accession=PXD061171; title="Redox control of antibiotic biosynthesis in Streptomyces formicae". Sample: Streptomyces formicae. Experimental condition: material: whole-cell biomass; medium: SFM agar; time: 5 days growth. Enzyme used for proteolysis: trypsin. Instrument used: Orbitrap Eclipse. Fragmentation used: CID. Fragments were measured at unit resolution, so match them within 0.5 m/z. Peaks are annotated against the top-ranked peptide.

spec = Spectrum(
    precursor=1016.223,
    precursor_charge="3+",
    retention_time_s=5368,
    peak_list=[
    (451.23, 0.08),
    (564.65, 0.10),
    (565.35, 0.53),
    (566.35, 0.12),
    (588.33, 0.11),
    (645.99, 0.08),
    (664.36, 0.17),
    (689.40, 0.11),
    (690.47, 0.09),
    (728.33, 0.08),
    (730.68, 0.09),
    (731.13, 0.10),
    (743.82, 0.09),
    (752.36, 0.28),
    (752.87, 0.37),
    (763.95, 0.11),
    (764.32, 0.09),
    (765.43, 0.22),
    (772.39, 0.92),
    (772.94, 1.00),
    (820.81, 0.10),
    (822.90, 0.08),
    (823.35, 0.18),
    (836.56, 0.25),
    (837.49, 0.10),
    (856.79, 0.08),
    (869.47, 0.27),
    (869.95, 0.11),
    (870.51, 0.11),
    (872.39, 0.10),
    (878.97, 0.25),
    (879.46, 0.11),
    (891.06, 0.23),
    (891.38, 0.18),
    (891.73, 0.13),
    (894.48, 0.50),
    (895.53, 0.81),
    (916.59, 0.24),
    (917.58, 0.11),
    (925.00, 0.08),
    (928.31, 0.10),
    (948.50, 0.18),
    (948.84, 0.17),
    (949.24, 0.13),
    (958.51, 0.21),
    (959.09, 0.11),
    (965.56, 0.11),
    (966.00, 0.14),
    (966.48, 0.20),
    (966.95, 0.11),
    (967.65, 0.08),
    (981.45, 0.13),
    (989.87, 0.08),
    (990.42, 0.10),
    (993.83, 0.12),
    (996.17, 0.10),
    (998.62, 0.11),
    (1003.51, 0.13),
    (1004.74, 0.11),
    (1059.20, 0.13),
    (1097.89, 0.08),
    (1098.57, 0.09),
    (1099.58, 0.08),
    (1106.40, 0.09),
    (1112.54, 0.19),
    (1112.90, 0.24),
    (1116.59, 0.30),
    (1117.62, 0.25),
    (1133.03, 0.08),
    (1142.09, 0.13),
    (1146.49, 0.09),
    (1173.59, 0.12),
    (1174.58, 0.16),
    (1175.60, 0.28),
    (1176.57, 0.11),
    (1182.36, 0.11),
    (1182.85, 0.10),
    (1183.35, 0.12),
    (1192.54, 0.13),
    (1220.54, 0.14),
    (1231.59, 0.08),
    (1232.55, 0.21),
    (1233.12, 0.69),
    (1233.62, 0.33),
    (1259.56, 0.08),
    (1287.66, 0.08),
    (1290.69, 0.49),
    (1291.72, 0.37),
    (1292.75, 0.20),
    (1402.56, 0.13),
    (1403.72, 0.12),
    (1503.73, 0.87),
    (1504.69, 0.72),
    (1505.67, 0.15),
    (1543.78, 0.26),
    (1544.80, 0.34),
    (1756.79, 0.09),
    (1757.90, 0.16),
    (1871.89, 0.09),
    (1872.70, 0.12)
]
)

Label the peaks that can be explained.
y1 at 451.23, y2 at 565.35, y3 at 664.36, y4 at 765.43, y5 at 836.56, y6 at 965.56, y8 at 1175.60, y8²⁺ at 588.33, y9 at 1290.69, y9²⁺ at 645.99, y12 at 1543.78, y12²⁺ at 772.39, y13²⁺ at 822.90, y17²⁺ at 966.48, b4 at 689.40, b6 at 916.59, b7 at 1003.51, b8 at 1116.59, b9 at 1173.59, b11 at 1287.66, b13 at 1503.73, b13²⁺ at 752.87, b16²⁺ at 878.97, b17 at 1871.89, b21²⁺ at 1142.09, b22²⁺ at 1192.54, y6-NH3 at 948.50, b8-H2O at 1098.57, b16-H2O²⁺ at 869.95, a11 at 1259.56, y2 13C at 566.35, y5 13C at 837.49, b6 13C at 917.58, b8 13C at 1117.62, y8 13C at 1176.57, y9 13C at 1291.72, b13 13C at 1504.69, b17 13C at 1872.70

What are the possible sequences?
- [TMTpro]-ADVVNLSLGGGDTPGVDPLEATVNK[TMTpro] [near certain]

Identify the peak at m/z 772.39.
Ion: y12²⁺. m/z: 772.39. Corresponds to the last 12 residues (PGVDPLEATVNK), charge 2+.

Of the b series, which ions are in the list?
b4, b6, b7, b8, b9, b11, b13, b16, b17, b21 and b22.